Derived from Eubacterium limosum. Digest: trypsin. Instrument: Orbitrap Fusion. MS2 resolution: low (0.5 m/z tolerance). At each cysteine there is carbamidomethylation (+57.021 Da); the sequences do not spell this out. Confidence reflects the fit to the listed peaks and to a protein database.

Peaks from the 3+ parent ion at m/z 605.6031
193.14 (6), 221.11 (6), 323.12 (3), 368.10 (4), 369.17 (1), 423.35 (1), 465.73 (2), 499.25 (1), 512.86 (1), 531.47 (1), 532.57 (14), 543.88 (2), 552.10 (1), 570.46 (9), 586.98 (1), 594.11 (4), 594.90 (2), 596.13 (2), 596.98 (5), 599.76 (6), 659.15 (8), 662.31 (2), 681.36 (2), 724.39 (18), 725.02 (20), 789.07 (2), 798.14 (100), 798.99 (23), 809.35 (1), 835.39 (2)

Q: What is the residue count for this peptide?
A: The peptide has 14 residues.

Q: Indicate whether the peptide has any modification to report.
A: No.

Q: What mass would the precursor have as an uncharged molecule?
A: 1813.787 Da, calculated as (m/z − 1.00728) × 3.

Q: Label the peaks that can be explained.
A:
| m/z | ion |
|---|---|
| 594.11 | y9^2+ |
| 659.15 | y10^2+ +E |
| 724.39 | y11^2+ +M |
| 798.14 | y12^2+ +F |
| 532.57 | y12^3+ |
| 221.11 | b2 +GY |
| 368.10 | b3 +F |
| 499.25 | b4 +M |
| 193.14 | a2 |
| 599.76 | precursor-H2O^3+ |
| 369.17 | b3 isotope |

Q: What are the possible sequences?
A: GYFMETYNKEEFEK - high